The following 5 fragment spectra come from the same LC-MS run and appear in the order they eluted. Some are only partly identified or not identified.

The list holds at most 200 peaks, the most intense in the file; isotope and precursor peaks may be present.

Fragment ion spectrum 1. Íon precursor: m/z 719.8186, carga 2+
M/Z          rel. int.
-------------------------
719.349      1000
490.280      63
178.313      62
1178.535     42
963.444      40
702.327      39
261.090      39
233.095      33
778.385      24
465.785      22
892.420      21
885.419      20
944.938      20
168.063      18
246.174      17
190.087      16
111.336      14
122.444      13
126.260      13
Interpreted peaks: y7 at 778.39 | y8 +N at 892.42 | y9 +A at 963.44 | y11 +SQ at 1178.54 | b2 +ME at 261.09 | a2 at 233.10
Match: MESQANGLEQGM(ox)K
Est. probability: 90%
Chemical formula: C56H95N17O23S2 | Monoisotopic mass: 1437.6228 Da | Protein's organism: Rhodotorula toruloides | Residues whose order the peaks leave open: M1-E2, S3-Q4, G7-K13

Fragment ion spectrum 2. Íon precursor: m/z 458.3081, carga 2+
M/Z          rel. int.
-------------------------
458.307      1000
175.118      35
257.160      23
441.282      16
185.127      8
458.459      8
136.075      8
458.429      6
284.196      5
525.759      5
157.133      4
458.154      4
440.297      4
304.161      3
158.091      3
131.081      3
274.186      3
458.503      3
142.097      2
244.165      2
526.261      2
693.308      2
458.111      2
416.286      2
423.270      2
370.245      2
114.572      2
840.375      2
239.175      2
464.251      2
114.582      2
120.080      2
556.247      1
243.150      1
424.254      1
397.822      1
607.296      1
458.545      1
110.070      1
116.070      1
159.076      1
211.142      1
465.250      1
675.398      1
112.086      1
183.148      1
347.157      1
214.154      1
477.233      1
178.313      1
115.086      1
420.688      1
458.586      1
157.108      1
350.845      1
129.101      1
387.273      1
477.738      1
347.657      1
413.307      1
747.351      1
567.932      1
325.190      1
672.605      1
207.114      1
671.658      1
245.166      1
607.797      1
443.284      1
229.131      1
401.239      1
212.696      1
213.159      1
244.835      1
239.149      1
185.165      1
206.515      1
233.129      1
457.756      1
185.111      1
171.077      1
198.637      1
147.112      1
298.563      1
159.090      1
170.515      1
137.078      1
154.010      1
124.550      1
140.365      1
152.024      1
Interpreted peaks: no ion series assigned
Match: none found

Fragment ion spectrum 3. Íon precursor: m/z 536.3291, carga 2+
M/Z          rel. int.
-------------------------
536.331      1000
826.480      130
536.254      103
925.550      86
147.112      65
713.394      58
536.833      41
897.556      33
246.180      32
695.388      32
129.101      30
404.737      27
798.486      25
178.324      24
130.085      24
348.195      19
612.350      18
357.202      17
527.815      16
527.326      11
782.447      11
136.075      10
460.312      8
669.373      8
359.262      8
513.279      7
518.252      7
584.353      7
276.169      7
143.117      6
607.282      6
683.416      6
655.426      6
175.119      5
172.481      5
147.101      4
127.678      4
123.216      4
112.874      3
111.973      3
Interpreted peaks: y1 +K at 147.11 | y2 +V at 246.18 | y3 +L at 359.26 | y4 +T at 460.31 | b4 at 513.28 | b5 +V at 612.35 | b6 +T at 713.39 | b6(2+) at 357.20 | b7 +L at 826.48 | b8 +V at 925.55 | y1-H2O at 129.10 | y1-NH3 at 130.09 | y8-H2O at 897.56 | b6-H2O at 695.39 | b6-H2O(2+) at 348.20 | b7-H2O(2+) at 404.74 | a5 at 584.35 | a7 at 798.49 | parent-H2O(2+) at 527.33 | parent-NH3(2+) at 527.82 | parent(2+) at 536.33 | parent(2+) 13C at 536.83
Match: RNELVTLVK
Est. probability: 85%
Chemical formula: C47H86N14O14 | Monoisotopic mass: 1070.6448 Da | Protein's organism: Rhodotorula toruloides | Residues whose order the peaks leave open: R1-L4

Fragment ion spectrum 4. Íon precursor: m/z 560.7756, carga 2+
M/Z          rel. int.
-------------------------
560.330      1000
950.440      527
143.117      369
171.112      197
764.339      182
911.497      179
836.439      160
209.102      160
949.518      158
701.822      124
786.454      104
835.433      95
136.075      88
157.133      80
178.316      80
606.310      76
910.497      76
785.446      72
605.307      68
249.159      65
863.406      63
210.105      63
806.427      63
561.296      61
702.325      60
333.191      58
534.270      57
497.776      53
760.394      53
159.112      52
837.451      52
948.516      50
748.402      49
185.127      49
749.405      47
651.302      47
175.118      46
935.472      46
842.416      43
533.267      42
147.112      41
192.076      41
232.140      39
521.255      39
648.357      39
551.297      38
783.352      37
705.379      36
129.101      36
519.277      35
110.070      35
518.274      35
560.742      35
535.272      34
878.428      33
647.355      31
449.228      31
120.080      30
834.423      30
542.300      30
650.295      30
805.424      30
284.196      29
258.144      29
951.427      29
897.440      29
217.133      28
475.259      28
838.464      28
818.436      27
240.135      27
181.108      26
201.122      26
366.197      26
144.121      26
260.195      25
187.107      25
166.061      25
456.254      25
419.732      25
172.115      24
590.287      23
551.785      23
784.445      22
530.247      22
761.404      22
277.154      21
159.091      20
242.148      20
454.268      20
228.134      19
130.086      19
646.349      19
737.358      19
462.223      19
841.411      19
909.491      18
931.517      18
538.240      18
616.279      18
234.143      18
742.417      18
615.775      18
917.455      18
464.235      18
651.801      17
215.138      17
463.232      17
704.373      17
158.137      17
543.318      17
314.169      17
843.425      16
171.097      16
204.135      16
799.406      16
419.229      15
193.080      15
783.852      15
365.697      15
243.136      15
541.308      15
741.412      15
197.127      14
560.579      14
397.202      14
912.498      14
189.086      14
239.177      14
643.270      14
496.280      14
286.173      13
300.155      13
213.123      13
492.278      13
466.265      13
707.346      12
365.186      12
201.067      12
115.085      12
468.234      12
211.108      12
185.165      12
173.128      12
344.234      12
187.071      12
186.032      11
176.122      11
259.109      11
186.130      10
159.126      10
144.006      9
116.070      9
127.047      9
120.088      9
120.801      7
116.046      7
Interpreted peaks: y1 +K at 147.11 | y2 +W at 333.19 | y3 +M at 464.24 | y4 +G at 521.26 | y5 +E at 650.30 | y6 +N at 764.34 | y7 +V at 863.41 | y8 +S at 950.44 | b2 +AV at 171.11 | b3 +S at 258.14 | y1-H2O at 129.10 | y1-NH3 at 130.09 | b3-H2O at 240.14 | a2 at 143.12 | VSV internal at 286.17 | imm W at 159.09 | a2 13C at 144.12 | b2 13C at 172.12
Match: AVSVNEGMWK
Est. probability: 99%
Chemical formula: C49H77N13O15S | Monoisotopic mass: 1119.5383 Da | Residues whose order the peaks leave open: A1-V2

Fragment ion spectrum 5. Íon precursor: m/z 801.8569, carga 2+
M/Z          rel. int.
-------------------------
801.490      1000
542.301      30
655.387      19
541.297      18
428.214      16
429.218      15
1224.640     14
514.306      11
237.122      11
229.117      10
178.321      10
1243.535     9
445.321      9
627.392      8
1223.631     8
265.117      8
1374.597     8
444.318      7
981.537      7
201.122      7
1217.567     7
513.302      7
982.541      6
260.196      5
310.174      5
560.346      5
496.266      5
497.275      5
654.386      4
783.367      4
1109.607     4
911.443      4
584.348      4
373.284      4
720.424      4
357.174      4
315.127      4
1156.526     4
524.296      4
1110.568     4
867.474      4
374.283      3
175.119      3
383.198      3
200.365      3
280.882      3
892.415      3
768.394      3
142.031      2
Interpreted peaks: y2 +YK at 310.17 | y5 +TWW at 783.37 | y6 +Q at 911.44 | y8 +NM at 1156.53 | y9 +S at 1243.54 | y10 +M at 1374.60 | b2 +VE at 229.12 | a2 at 201.12
Match: VEMSNMQTWWYK
Est. probability: 90%
Chemical formula: C73H103N17O20S2 | Monoisotopic mass: 1601.7007 Da | Residues whose order the peaks leave open: V1-E2, N5-M6, T8-W10, Y11-K12

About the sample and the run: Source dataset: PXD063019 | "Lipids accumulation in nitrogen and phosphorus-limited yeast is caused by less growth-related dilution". The study's record names Yarrowia lipolytica and Rhodotorula toruloides. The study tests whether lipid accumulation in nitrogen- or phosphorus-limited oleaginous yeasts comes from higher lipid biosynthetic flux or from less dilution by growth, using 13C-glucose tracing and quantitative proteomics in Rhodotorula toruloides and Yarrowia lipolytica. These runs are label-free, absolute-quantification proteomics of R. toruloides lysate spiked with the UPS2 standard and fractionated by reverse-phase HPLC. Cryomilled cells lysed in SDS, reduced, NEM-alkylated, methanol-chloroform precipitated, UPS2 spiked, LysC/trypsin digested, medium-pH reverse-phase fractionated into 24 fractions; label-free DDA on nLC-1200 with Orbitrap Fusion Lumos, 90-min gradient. The sample: strain: IFO0880; material: cells; method: label-free data-dependent acquisition, Orbitrap Fusion Lumos. The protein sample was treated with trypsin for digestion. These are HCD spectra.